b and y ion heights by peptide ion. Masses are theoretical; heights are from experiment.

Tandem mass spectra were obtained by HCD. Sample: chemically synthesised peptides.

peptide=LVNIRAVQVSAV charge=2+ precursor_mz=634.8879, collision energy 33
> 118.09 / 39% y1
> 189.12 / 88% y2
> 213.16 / 66% b2
> 276.16 / 32% y3
> 327.20 / 25% b3
> 334.22 / 4% b6^2
> 375.22 / 9% y4
> 383.75 / 8% b7^2
> 440.29 / 4% b4
> 447.78 / 67% b8^2
> 497.31 / 13% b9^2
> 503.28 / 4% y5
> 540.83 / 15% b10^2
> 576.35 / 3% b11^2
> 596.39 / 13% b5
> 667.42 / 15% b6
> 766.49 / 60% b7
> 829.49 / 7% y8
> 894.55 / 100% b8
> 942.57 / 4% y9
> 993.62 / 51% b9
> 1056.62 / 28% y10
> 1080.65 / 35% b10
> 1151.69 / 16% b11
> 1155.68 / 2% y11

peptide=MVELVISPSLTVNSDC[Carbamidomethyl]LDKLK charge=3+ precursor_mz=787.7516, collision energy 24
> 147.11 / 1% y1
> 231.12 / 25% b2
> 360.16 / 32% b3
> 388.29 / 3% y3
> 473.24 / 28% b4
> 572.31 / 18% b5
> 685.40 / 4% b6
> 703.37 / 2% y12^2
> 772.43 / 2% b7
> 776.43 / 2% y6
> 795.41 / 41% y14^2
> 838.93 / 62% y15^2
> 895.47 / 100% y16^2
> 945.01 / 52% y17^2
> 978.49 / 1% y8
> 1001.55 / 27% y18^2
> 1066.07 / 44% y19^2
> 1092.54 / 4% y9
> 1115.60 / 4% y20^2
> 1191.60 / 2% y10
> 1292.65 / 4% y11
> 1589.82 / 3% y14
> 1676.85 / 2% y15

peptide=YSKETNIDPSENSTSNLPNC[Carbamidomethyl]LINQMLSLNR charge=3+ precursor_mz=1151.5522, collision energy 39
> 175.12 / 32% y1
> 251.10 / 3% b2
> 289.16 / 24% y2
> 379.20 / 8% b3
> 402.25 / 20% y3
> 489.28 / 73% y4
> 508.24 / 25% b4
> 602.36 / 41% y5
> 609.29 / 11% b5
> 723.33 / 10% b6
> 733.40 / 38% y6
> 827.37 / 3% b15^2
> 836.41 / 19% b7
> 843.44 / 5% y14^2
> 861.46 / 30% y7
> 951.44 / 30% b8
> 975.50 / 100% y8
> 1048.49 / 2% b9
> 1088.59 / 69% y9
> 1135.53 / 3% b10
> 1201.67 / 23% y10
> 1239.58 / 3% b22^2
> 1264.57 / 3% b11
> 1361.70 / 20% y11
> 1475.75 / 12% y12
> 1572.80 / 85% y13
> 1685.88 / 5% y14
> 1886.96 / 2% y16

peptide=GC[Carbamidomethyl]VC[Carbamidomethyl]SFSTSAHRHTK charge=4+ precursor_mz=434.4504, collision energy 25
> 147.11 / 4% y1
> 218.06 / 15% b2
> 248.16 / 1% y2
> 317.13 / 6% b3
> 342.18 / 5% y9^3
> 375.21 / 2% y6^2
> 391.20 / 4% y10^3
> 418.73 / 11% y7^2
> 469.25 / 21% y8^2
> 473.56 / 6% y12^3
> 477.16 / 5% b4
> 506.58 / 5% y13^3
> 512.77 / 100% y9^2
> 564.19 / 13% b5
> 586.30 / 15% y10^2
> 629.82 / 14% y11^2
> 709.83 / 6% y12^2
> 836.45 / 1% y7

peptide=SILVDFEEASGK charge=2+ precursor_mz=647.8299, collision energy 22
> 201.12 / 98% b2
> 204.13 / 7% y2
> 291.17 / 10% y3
> 314.21 / 100% b3
> 362.20 / 6% y4
> 413.28 / 30% b4
> 491.25 / 9% y5
> 528.30 / 7% b5
> 547.77 / 69% y10^2
> 604.31 / 2% y11^2
> 620.29 / 11% y6
> 675.37 / 2% b6
> 767.36 / 19% y7
> 804.41 / 2% b7
> 882.38 / 96% y8
> 981.45 / 70% y9
> 1004.49 / 1% b9
> 1091.53 / 1% b10
> 1094.54 / 76% y10

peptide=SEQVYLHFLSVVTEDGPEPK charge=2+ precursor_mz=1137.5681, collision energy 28
> 147.11 / 1% y1
> 217.08 / 2% b2
> 244.17 / 52% y2
> 345.14 / 26% b3
> 444.21 / 32% b4
> 470.26 / 10% y4
> 527.28 / 100% y5
> 607.27 / 29% b5
> 642.31 / 15% y6
> 720.36 / 21% b6
> 771.35 / 9% y7
> 777.89 / 15% y14^2
> 834.44 / 5% y15^2
> 857.42 / 44% b7
> 872.40 / 21% y8
> 915.97 / 12% y16^2
> 965.50 / 8% y17^2
> 971.47 / 24% y9
> 1004.48 / 34% b8
> 1029.53 / 13% y18^2
> 1070.54 / 14% y10
> 1117.57 / 33% b9
> 1157.57 / 37% y11
> 1204.60 / 6% b10
> 1270.65 / 33% y12
> 1303.67 / 5% b11
> 1402.74 / 9% b12
> 1417.72 / 37% y13
> 1554.78 / 31% y14
> 1667.86 / 6% y15
> 1747.85 / 7% b15

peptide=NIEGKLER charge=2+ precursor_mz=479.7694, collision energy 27
> 175.12 / 8% y1
> 228.13 / 35% b2
> 301.68 / 2% y5^2
> 304.16 / 4% y2
> 366.21 / 17% y6^2
> 414.20 / 1% b4
> 417.25 / 12% y3
> 422.75 / 21% y7^2
> 545.34 / 4% y4
> 602.36 / 41% y5
> 731.40 / 100% y6
> 784.42 / 2% b7
> 844.49 / 1% y7

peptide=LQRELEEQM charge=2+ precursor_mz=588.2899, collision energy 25
> 150.06 / 43% y1
> 242.15 / 21% b2
> 278.12 / 30% y2
> 398.25 / 9% b3
> 407.16 / 10% y3
> 449.74 / 41% b7^2
> 513.76 / 43% b8^2
> 527.29 / 16% b4
> 640.38 / 45% b5
> 769.42 / 100% b6
> 898.46 / 100% b7
> 934.43 / 19% y7
> 1026.52 / 60% b8

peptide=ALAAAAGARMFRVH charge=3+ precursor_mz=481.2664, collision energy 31
> 156.08 / 7% y1
> 185.13 / 16% b2
> 256.17 / 5% b3
> 487.26 / 3% y8^2
> 522.78 / 6% y9^2
> 558.30 / 16% y10^2
> 593.82 / 29% y11^2
> 594.33 / 19% b12^2
> 629.34 / 100% y12^2
> 685.88 / 4% y13^2

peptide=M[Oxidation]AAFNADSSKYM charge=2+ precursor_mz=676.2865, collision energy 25
> 150.06 / 23% y1
> 219.08 / 100% b2
> 290.12 / 67% b3
> 313.12 / 57% y2
> 437.19 / 16% b4
> 441.22 / 11% y3
> 520.23 / 9% b10^2
> 528.25 / 12% y4
> 531.73 / 1% y9^2
> 551.23 / 9% b5
> 567.25 / 3% y10^2
> 601.76 / 28% b11^2
> 615.28 / 19% y5
> 622.27 / 12% b6
> 730.31 / 22% y6
> 737.29 / 8% b7
> 801.34 / 20% y7
> 824.32 / 4% b8
> 911.36 / 6% b9
> 915.39 / 38% y8
> 1039.45 / 23% b10
> 1062.46 / 51% y9
> 1133.49 / 37% y10
> 1202.51 / 7% b11
> 1204.53 / 7% y11